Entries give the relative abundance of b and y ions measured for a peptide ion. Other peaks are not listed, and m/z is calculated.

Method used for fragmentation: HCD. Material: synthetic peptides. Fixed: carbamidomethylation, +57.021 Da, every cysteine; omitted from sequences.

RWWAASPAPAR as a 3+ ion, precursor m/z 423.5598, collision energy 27
172.108	6	y3^2+
175.119	21	y1
256.153	48	y5^2+
299.669	7	y6^2+
300.656	2	b4^2+
343.209	62	y3
379.690	6	b6^2+
414.246	38	y4
511.299	100	y5
529.267	12	b3
598.331	21	y6
600.304	50	b4
669.368	7	y7
671.341	59	b5
758.373	30	b6

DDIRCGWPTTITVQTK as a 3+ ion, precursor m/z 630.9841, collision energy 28
147.113	27	y1
231.061	6	b2
248.160	4	y2
376.219	6	y3
452.193	30	b7^2+
475.287	12	y4
494.787	56	y9^2+
500.246	8	b4
500.719	13	b8^2+
551.243	5	b9^2+
576.335	44	y5
616.338	10	y11^2+
689.419	24	y6
717.298	22	b6
790.467	49	y7
891.515	25	y8
903.378	100	b7
988.567	36	y9

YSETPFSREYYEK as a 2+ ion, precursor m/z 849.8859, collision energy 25
147.113	28	y1
251.103	21	b2
276.155	30	y2
439.219	29	y3
481.193	22	b4
602.282	18	y4
609.793	41	y9^2+
630.780	13	b10^2+
660.317	81	y10^2+
724.838	24	y11^2+
768.354	56	y12^2+
1097.490	17	b9
1218.579	100	y9
1260.553	32	b10
1423.616	49	b11
1552.659	47	b12

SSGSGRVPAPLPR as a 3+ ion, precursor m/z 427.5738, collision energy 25
175.071	11	b2
175.119	1	y1
232.093	1	b3
241.658	7	y4^2+
266.627	1	b6^2+
272.172	2	y2
316.162	1	b7^2+
319.125	1	b4
325.703	2	y6^2+
364.688	1	b8^2+
385.256	1	y3
400.206	1	b9^2+
448.733	1	b10^2+
453.288	1	y8^2+
481.798	7	y9^2+
482.309	19	y4
525.314	12	y10^2+
532.247	1	b6
553.346	2	y5
553.825	100	y11^2+
597.341	18	y12^2+
631.316	2	b7
650.398	4	y6
749.467	1	y7
799.406	3	b9

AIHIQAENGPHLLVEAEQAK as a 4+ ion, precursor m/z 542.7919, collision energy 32
147.113	16	y1
185.128	5	b2
218.150	26	y2
273.648	9	y5^2+
282.169	9	b5^2+
317.687	6	b6^2+
322.187	51	b3
346.208	22	y3
382.208	4	b7^2+
387.703	2	y7^2+
390.200	4	b11^3+
427.895	4	b12^3+
435.271	23	b4
467.741	2	b9^2+
475.251	35	y4
546.288	100	y5
563.330	31	b5
569.317	6	y10^2+
584.797	95	b11^2+
617.843	8	y11^2+
634.367	28	b6
641.339	98	b12^2+
646.354	11	y12^2+
662.013	4	y18^3+
675.331	71	y6
697.881	100	b13^2+
699.708	3	y19^3+
703.375	35	y13^2+
747.415	38	b14^2+
763.410	10	b7
767.897	9	y14^2+
774.399	17	y7
803.415	12	y15^2+
811.936	15	b15^2+
877.453	2	b8
887.483	14	y8
923.987	2	y17^2+
934.474	4	b9
1000.567	8	y9